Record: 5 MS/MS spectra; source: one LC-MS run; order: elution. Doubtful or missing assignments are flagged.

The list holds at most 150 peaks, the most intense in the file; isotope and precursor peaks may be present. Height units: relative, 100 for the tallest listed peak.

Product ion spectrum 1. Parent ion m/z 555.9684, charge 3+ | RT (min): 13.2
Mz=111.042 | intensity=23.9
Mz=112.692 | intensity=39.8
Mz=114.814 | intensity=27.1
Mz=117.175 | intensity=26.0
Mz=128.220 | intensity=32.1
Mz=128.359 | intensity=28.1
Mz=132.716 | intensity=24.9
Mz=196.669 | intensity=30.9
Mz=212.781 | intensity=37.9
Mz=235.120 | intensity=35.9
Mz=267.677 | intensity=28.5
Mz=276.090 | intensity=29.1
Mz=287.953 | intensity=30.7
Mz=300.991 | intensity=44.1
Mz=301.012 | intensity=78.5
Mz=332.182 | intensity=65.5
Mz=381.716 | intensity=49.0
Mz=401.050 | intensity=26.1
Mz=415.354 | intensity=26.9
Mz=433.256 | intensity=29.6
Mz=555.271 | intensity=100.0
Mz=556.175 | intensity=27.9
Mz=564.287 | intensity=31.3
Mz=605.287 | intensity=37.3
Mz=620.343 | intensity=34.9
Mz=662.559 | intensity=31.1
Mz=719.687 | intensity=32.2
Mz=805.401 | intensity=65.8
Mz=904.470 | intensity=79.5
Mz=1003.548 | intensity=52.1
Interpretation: NSKPHVVVK[+72.0211]TGQGDK - 35%
Ions assigned: b6(2+) (332.182); b7(2+) (381.716); int. PHVV (433.256); b5 (564.287); y6 (605.287); y11(2+) (620.343); y7 (805.401); y8 (904.470); y9 (1003.548)

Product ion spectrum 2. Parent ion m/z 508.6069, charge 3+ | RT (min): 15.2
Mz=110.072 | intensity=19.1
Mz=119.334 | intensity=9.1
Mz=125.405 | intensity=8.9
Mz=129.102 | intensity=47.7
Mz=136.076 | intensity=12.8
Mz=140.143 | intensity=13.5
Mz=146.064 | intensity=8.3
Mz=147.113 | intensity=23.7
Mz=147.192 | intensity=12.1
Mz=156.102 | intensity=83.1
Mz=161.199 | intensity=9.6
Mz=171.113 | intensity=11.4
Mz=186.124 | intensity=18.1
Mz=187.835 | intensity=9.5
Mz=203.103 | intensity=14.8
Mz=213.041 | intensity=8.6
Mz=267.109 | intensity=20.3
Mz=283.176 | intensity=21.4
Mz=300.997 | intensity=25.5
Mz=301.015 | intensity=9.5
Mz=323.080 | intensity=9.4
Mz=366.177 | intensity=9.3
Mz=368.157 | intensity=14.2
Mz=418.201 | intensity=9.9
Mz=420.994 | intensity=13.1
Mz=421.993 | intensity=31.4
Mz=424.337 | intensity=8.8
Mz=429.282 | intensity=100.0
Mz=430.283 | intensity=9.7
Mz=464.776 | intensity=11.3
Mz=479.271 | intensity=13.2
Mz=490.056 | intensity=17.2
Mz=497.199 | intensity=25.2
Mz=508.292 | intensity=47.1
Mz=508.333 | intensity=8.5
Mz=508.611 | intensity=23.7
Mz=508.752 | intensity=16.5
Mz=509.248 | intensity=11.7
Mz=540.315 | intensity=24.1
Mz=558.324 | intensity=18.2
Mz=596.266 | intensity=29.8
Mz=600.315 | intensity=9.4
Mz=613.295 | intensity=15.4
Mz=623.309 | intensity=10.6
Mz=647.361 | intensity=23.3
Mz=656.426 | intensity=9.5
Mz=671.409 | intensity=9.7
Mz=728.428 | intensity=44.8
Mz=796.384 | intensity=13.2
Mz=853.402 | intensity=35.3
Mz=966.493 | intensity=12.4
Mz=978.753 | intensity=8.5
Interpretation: TEHEVK[+72.0211]GLEPGKK - 90%
Molecular formula: C66H110N18O23; Calculated monoisotopic mass: 1522.7991 Da
Ions assigned: imm H (110.072); y1-H2O (129.102); y1 (147.113); int. GL (171.113); int. GK (186.124); a2 (203.103); int. EH (267.109); int. PGK (283.176); int. HEV (366.177); b3 (368.157); b7-H2O(2+) (418.201); y4 (429.282); y4+i (430.283); y8(2+) (464.776); b4 (497.199); precursor(3+) (508.611); y5-H2O (540.315); y5 (558.324); b5 (596.266); y11(2+) (647.361); y6 (671.409); y7 (728.428); b6 (796.384); b7 (853.402); b8 (966.493)

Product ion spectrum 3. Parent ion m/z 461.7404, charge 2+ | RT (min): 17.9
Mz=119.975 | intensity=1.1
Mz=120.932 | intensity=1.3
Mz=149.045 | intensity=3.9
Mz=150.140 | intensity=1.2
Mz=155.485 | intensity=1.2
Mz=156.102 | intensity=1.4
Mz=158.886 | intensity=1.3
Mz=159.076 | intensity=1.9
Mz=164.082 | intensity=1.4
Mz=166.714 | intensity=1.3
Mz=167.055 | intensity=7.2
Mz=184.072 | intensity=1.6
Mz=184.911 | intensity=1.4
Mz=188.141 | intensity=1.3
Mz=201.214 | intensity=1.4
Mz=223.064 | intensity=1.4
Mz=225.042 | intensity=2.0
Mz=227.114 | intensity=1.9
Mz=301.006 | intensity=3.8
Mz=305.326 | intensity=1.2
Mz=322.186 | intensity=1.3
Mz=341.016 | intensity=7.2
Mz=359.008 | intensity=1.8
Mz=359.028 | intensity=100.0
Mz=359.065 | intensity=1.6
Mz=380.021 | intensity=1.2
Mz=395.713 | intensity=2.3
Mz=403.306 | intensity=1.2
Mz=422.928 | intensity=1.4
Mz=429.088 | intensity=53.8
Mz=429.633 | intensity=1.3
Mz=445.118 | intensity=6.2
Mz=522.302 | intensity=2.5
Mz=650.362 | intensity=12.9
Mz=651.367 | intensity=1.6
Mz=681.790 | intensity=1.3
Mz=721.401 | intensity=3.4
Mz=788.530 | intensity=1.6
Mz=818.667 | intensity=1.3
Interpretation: GGSAGAK[+72.0211]FR - 40%
Ions assigned: b3-H2O (184.072); y2 (322.186); y7-H2O(2+) (395.713); y3 (522.302); y5 (650.362); y5+i (651.367); y6 (721.401)

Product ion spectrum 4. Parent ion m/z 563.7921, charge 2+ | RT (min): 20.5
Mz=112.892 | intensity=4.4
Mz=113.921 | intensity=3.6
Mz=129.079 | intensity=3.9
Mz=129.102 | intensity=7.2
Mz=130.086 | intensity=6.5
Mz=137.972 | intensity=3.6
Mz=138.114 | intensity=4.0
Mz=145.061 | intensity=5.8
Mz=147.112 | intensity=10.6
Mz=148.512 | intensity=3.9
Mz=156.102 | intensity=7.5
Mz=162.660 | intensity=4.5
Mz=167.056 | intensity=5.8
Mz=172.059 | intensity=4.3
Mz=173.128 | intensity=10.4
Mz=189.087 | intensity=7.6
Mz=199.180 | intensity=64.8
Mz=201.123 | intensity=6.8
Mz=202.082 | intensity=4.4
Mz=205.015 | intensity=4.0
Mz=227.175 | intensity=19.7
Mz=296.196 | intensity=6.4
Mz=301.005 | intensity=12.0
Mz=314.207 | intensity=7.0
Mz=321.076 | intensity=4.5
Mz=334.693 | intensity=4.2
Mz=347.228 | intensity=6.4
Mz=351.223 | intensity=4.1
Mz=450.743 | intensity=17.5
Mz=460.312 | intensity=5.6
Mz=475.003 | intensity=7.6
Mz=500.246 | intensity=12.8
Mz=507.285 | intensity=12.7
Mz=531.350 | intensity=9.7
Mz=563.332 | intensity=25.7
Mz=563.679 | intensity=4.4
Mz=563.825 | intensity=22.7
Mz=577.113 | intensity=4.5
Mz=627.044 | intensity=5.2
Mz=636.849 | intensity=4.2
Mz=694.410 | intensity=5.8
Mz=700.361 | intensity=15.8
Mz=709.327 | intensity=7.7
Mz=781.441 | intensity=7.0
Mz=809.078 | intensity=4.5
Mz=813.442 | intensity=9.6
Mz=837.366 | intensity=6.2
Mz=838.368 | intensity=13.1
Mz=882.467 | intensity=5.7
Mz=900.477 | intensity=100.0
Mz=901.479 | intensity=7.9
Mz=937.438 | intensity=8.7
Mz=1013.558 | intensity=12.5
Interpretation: GSSNSYAIK[+72.0211]K - 40%
Ions assigned: y1-H2O (129.102); y1-NH3 (130.086); b2 (145.061); y1 (147.112); y2 (347.228); y3 (460.312); y4 (531.350); y5 (694.410); y6 (781.441)

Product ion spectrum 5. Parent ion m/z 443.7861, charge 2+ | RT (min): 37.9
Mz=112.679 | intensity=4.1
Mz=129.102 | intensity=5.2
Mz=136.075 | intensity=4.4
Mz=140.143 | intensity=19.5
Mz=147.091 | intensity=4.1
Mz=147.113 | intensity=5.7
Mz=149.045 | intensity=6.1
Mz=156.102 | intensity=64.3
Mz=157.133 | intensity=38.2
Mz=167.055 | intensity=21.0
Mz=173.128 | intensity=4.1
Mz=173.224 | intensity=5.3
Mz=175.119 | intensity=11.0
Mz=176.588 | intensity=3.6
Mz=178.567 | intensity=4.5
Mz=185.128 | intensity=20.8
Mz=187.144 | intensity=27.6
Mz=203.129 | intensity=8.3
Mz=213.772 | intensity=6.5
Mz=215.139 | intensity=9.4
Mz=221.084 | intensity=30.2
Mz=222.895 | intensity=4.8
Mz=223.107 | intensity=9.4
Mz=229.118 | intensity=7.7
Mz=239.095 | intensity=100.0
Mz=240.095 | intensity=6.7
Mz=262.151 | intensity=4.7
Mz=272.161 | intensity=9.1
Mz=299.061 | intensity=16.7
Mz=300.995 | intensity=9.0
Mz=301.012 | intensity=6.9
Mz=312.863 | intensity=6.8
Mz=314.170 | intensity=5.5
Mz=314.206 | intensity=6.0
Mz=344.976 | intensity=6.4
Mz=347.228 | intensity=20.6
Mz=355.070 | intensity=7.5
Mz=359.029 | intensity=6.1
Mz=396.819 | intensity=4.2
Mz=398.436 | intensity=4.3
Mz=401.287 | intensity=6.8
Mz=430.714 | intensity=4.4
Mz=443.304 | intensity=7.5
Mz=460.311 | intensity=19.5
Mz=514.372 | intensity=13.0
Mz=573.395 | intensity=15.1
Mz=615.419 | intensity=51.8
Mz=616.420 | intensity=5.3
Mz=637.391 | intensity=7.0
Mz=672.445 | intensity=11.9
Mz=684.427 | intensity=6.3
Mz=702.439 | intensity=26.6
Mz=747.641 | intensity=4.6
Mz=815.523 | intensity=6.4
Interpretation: ALEILK[+72.0211]K - 90%
Molecular formula: C41H75N9O12; Calculated monoisotopic mass: 885.5535 Da
Ions assigned: y1-H2O (129.102); y1 (147.113); a2 (157.133); b2 (185.128); b3 (314.170); y2 (347.228); y3 (460.311); y4 (573.395); y5-H2O (684.427); y5 (702.439); y6 (815.523)

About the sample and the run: Species: Frankliniella sp. BIOUG14947-G11. The sample: material: whole insect; extract: anti-lactyllysine immunoaffinity enrichment. Digestion enzyme: trypsin. Instrument used: Q Exactive HF. Fragmentation used: HCD.